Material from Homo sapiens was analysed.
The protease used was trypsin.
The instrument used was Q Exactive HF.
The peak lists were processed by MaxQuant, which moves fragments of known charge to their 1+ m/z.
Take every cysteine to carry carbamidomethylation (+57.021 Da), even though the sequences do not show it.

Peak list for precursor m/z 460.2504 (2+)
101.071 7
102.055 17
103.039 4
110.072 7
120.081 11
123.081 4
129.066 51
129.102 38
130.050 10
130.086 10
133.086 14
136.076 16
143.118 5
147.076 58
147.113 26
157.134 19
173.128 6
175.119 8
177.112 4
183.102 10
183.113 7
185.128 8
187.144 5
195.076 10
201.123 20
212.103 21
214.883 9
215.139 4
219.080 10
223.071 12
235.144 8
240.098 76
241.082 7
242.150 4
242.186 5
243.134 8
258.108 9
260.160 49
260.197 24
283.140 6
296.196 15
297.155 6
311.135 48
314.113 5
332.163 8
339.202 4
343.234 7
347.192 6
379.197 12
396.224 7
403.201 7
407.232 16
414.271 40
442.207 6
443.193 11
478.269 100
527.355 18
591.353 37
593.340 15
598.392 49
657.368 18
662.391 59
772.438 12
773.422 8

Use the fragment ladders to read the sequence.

The precursor ion (m/z 460.2504, charge 2+) has a neutral mass of 918.486 Da.

Start at 19.018 (water plus a proton) and follow the y series from the C-terminus:
y1 147.113: +128.095 = K
y2 260.197: +113.084 = L/I
y3 407.232: +147.035 = M(+15.99)
y4 478.269: +71.037 = A
y5 591.353: +113.084 = L/I
y6 662.391: +71.038 = A
Remaining mass between the last y ion and MH+: 257.10 = a gap that could be A + W, or C(+57.02) + P, or E + Q

Result: [gap 257.10]ALAM(+15.99)LK, incomplete where a mass is shown. L = Leu or Ile.

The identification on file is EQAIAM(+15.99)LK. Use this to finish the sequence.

EQ accounts for the 257.10 gap (calc. 257.101).
The whole peptide comes to 918.484 Da, against 918.486 measured.

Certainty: near certain, 99%
Annotated peaks:
ion	m/z
y4	478.269
b2-H2O	240.098
y6	662.391
y6-CH4SO	598.392
b3-H2O	311.135
y4-CH4SO	414.271
y1-H2O	129.102
y5	591.353
y1	147.113
y2	260.197
y5-CH4SO	527.355
a1	102.055
y3	407.232
y1-NH3	130.086
b2	258.108
y7-NH3	773.422
int IAM(+15.99)	332.163
b2-NH3	241.082
int AIAM(+15.99)	403.201
y3-CH4SO	343.234
immonium Q	101.071
y2-H2O	242.186